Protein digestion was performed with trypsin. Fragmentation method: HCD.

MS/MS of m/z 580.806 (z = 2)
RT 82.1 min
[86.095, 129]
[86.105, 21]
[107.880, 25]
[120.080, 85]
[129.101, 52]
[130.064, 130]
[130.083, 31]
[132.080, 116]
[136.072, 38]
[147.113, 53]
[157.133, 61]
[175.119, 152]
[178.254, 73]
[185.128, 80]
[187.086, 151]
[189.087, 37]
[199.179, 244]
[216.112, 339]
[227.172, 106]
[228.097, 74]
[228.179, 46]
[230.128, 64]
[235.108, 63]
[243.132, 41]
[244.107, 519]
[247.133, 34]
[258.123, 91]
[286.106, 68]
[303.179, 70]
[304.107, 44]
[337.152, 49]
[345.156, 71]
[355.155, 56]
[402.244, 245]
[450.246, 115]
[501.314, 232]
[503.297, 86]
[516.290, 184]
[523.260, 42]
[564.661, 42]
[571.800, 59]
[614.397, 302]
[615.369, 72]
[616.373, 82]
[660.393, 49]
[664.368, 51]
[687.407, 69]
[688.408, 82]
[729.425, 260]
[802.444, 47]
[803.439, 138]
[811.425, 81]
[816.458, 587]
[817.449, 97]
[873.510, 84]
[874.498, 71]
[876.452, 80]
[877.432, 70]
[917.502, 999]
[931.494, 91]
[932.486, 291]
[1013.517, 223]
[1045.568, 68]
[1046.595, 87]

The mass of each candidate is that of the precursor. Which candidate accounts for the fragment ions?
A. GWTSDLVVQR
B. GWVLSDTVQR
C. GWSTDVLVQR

A, namely GWTSDLVVQR.

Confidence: 99%
Marked peaks:
917.502 → y8
816.458 → y7
244.107 → b2
216.112 → a2
614.397 → y5
729.425 → y6
402.244 → y3
501.314 → y4
175.119 → y1
86.095 → imm(L/I)
450.246 → y8-H2O^2+
345.156 → b3
303.179 → y2
571.800 → precursor-H2O^2+
189.087 → internal-TS